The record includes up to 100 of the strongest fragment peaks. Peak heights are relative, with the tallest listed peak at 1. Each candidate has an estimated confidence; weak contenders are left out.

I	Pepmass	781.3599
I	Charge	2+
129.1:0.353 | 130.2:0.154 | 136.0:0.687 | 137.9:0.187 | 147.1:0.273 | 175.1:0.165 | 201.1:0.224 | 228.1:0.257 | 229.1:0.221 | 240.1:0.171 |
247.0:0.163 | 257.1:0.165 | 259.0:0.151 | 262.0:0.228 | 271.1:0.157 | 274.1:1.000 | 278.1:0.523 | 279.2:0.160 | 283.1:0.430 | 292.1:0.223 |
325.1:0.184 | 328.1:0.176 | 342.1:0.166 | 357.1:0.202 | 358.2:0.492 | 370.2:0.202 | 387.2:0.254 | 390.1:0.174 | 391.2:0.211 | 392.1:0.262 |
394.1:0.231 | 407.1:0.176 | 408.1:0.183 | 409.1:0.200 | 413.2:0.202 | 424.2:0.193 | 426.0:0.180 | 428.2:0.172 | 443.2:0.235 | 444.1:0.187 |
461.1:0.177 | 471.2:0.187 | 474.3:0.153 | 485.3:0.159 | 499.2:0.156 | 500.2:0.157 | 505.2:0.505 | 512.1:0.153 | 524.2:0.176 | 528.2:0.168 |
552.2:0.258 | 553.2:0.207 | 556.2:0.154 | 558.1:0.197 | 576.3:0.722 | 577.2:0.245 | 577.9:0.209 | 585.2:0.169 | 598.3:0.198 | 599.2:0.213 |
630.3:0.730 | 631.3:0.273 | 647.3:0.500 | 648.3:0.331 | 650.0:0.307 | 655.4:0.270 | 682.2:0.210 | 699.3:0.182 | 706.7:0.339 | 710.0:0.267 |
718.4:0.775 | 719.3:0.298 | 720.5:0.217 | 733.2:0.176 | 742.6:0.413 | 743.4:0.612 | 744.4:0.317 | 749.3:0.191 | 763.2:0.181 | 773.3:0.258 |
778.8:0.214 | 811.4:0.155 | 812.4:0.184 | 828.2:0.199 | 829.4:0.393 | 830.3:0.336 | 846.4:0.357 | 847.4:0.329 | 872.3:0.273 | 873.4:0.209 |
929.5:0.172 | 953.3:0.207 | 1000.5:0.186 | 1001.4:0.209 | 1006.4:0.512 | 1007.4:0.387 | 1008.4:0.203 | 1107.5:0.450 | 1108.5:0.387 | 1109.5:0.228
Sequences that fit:
  GSFYTC[+57.0215]QAAANIMK (99%)
Modifications: carbamidomethylation on C6; Precursor error: -0.8 ppm; Cleavages seen: 11 of 13; Protein match: Short-chain dehydrogenase/reductase SDR (Tery_3927, Q10XR6); Position in protein: 112-125
Fragment assignments: 147.1 y1 | 278.1 y2 | 391.2 y3 | 505.2 y4 | 576.3 y5 | 647.3 y6 | 718.4 y7 | 846.4 y8 | 1006.4 y9 | 1107.5 y10 | 292.1 b3 | 556.2 b5 | 129.1 y1-H2O | 274.1 b3-H2O | 528.2 a5 | 136.0 Y immonium | 577.2 y5 isotope | 719.3 y7 isotope | 1007.4 y9 isotope | 1108.5 y10 isotope

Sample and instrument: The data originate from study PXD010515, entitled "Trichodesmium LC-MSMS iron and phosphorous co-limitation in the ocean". Derived from Trichodesmium erythraeum IMS101. Conditions of this sample: strain: IMS101. Protein digestion was performed with trypsin. Mass spectrometer: Orbitrap Fusion. Fragments were measured at unit resolution, so match them within 0.5 m/z.